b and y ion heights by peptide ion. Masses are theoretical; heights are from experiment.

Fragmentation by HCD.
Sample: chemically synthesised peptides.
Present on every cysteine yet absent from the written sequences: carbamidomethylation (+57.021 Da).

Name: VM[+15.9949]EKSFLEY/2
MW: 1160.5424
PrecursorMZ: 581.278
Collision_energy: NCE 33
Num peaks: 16
182.08 100 y1
247.11 53 b2
311.12 5 y2
369.68 4 b6++
376.15 17 b3
424.21 2 y3
426.22 5 b7++
490.74 5 b8++
504.25 6 b4
591.28 8 b5
738.35 28 b6
786.40 8 y6
851.43 24 b7
915.45 13 y7
980.48 11 b8
1062.48 7 y8

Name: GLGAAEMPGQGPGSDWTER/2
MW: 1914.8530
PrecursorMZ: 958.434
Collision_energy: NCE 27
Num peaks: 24
175.12 4 y1
228.13 4 b3
299.17 4 b4
370.21 5 b5
405.21 3 y3
499.25 11 b6
591.29 8 y4
630.29 22 b7
643.79 21 y12++
706.32 2 y5
709.31 9 y13++
784.37 2 b9
793.35 2 y6
809.35 1 y15++
912.42 6 b10
947.42 9 y8
969.45 3 b11
1004.44 22 y9
1132.50 2 y10
1189.52 7 y11
1286.58 100 y12
1417.62 15 y13
1546.66 7 y14
1617.70 3 y15

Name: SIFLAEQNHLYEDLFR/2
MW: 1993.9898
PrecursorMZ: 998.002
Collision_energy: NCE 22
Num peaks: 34
175.12 39 y1
201.12 21 b2
322.19 20 y2
348.19 71 b3
435.27 100 y3
461.28 35 b4
532.31 28 b5
550.30 43 y4
661.36 23 b6
667.83 10 y10++
679.34 33 y5
732.35 27 y11++
767.87 37 y12++
780.87 3 b13++
789.41 14 b7
824.41 55 y13++
842.40 68 y6
897.94 99 y14++
903.46 14 b8
954.49 8 y15++
955.49 56 y7
1040.52 32 b9
1092.55 45 y8
1153.60 39 b10
1206.59 40 y9
1316.66 18 b11
1334.65 30 y10
1445.71 20 b12
1463.69 34 y11
1534.73 25 y12
1560.73 30 b13
1647.81 7 y13
1673.82 11 b14
1820.89 9 b15

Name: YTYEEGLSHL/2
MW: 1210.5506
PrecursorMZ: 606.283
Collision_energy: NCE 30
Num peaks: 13
265.12 62 b2
269.16 37 y2
356.19 33 y3
428.18 2 b3
469.28 7 y4
474.23 8 y8++
524.75 2 y9++
526.30 40 y5
557.22 3 b4
655.34 47 y6
784.38 50 y7
947.45 100 y8
1048.49 28 y9

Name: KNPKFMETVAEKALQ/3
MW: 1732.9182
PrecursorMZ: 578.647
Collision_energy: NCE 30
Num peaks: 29
147.08 98 y1
243.15 15 b2
260.16 19 y2
330.19 6 y6++
331.20 5 y3
340.20 4 b3
373.70 4 b6++
438.23 6 b7++
459.29 14 y4
468.29 6 b4
488.75 17 b8++
538.28 18 b9++
560.29 8 y10++
588.34 29 y5
615.36 6 b5
638.32 7 b11++
659.37 100 y6
697.87 6 y12++
702.37 9 b12++
737.89 21 b13++
746.40 35 b6
758.44 29 y7
794.43 24 b14++
803.42 14 y14++
859.49 17 y8
875.44 8 b7
976.49 10 b8
988.53 7 y9
1075.56 5 b9

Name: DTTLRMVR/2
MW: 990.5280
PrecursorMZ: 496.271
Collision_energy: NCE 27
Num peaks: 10
175.12 22 y1
217.08 4 b2
318.13 1 b3
388.23 2 y6++
405.23 4 y3
431.21 1 b4
438.76 100 y7++
587.31 4 b5
718.36 3 b6
817.42 13 b7

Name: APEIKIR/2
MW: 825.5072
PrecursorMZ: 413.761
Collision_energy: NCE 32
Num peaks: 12
169.10 12 b2
175.12 20 y1
265.19 1 y4++
288.20 7 y2
298.14 8 b3
329.72 2 y5++
378.24 100 y6++
411.22 1 b4
416.30 22 y3
529.38 48 y4
658.42 64 y5
755.48 14 y6